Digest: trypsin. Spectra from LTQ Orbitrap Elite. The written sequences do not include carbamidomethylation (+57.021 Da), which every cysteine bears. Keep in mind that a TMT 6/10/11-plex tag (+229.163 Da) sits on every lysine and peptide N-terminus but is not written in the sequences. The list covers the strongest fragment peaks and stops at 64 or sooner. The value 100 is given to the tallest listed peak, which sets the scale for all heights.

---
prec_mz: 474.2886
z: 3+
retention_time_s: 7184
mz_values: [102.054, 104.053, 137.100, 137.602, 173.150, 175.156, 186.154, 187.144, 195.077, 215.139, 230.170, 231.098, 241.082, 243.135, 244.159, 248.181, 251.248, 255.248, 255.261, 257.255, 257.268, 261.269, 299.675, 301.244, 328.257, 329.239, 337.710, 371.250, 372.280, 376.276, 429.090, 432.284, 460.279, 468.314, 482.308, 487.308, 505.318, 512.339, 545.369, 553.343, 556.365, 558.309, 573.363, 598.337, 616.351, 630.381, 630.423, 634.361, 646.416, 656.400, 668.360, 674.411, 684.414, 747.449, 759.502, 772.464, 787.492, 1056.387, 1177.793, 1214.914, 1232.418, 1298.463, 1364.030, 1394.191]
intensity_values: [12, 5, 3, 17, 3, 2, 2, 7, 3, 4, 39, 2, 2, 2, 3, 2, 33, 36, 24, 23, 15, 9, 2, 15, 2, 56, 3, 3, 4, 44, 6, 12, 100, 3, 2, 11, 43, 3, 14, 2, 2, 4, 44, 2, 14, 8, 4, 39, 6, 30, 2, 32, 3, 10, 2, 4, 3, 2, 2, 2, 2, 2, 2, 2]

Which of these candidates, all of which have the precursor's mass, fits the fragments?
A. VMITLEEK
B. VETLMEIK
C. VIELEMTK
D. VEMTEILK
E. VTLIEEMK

Candidate A, VMITLEEK.

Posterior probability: 99%
Explained peaks: 376.276 y1; 505.318 y2; 634.361 y3; 747.449 y4; 329.239 b1; 460.279 b2; 573.363 b3; 674.411 b4; 787.492 b5; 487.308 y2-H2O; 244.159 y2-H2O^2; 616.351 y3-H2O; 656.400 b4-H2O; 301.244 a1; 432.284 a2; 545.369 a3; 646.416 a4; 759.502 a5; 187.144 internal-IT-CO; 215.139 internal-IT; 243.135 internal-LE; 102.054 imm E; 104.053 imm M; 230.170 intact tag